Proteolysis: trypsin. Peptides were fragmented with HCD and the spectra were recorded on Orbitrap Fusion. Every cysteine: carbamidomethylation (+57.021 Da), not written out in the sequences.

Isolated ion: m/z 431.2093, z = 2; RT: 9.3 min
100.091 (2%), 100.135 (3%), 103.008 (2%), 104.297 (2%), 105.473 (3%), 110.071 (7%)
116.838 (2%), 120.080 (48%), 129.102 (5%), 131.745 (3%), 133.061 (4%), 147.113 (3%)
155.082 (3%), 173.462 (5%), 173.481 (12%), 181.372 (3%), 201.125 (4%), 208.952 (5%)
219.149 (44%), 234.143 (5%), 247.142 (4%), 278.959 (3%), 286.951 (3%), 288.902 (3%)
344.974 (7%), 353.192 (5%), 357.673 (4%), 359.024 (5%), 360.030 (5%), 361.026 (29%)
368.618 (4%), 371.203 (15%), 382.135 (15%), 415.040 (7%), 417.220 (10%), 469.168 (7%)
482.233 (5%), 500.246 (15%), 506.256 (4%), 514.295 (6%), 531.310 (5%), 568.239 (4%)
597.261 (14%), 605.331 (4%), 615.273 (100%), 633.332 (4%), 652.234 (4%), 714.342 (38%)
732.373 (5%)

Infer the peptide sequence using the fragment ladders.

Neutral mass 860.404 Da (precursor m/z 431.2093, 2+).

Here is the y series, read from the C-terminus and starting from water plus a proton (19.018):
y1 147.113: +128.095 = K
y2 234.143: +87.030 = S
y3 371.203: +137.060 = H
y4 500.246: +129.043 = E
y5 615.273: +115.027 = D
y6 714.342: +99.069 = V
Beyond the last y ion, up to the whole peptide (MH+): 147.07 = F

Spectrum assigned to FVDEHSK (calc. 860.403 Da).

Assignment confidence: 99%
Peak labels:
110.071	imm H
120.080	imm F
129.102	y1-H2O
147.113	y1
219.149	a2
234.143	y2
247.142	b2
353.192	y3-H2O
357.673	y6^2
371.203	y3
382.135	int. DEH
469.168	int. DEHS
482.233	y4-H2O
500.246	y4
597.261	y5-H2O
615.273	y5
714.342	y6